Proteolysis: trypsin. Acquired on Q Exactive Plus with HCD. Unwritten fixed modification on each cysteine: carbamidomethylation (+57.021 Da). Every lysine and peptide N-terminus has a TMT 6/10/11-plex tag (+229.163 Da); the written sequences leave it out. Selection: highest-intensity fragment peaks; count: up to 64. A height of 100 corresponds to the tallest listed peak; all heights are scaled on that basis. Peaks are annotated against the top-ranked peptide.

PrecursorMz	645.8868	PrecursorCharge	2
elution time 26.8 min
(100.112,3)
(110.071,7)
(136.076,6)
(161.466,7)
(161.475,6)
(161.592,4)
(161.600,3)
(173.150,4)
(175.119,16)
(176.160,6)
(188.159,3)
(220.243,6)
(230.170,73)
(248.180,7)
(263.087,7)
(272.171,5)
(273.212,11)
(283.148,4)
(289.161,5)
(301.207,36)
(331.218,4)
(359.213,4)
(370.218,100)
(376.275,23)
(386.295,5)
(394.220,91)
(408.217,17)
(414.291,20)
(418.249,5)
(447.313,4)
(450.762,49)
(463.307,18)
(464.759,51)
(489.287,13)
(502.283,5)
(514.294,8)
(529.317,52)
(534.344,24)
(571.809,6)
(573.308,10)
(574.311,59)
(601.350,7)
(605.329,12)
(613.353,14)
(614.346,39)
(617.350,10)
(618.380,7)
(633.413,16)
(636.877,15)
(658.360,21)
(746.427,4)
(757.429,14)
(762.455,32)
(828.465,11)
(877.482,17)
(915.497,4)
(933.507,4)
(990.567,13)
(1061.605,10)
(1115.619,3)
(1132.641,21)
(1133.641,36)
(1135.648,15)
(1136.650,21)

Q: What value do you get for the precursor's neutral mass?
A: From (m/z − 1.00728) × 2 we get 1289.759 Da.

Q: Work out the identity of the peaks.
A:
y(1) +K 376.275
y(2) +S 463.307
y(3) +A 534.344
y(4) +V 633.413
y(5) +E 762.455
y(6) +D 877.482
y(7) +L 990.567
b(1) +A 301.207
b(2) +L 414.291
b(3) +D 529.317
b(4) +E 658.360
b(5) +V 757.429
b(6) +A 828.465
b(7) +S 915.497
a(1) 273.212
a(2) 386.295
prec-H2O^2+ 636.877
intact tag 230.170

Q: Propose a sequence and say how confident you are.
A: ALDEVASK
Posterior probability: 99%

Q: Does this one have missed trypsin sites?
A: No missed sites.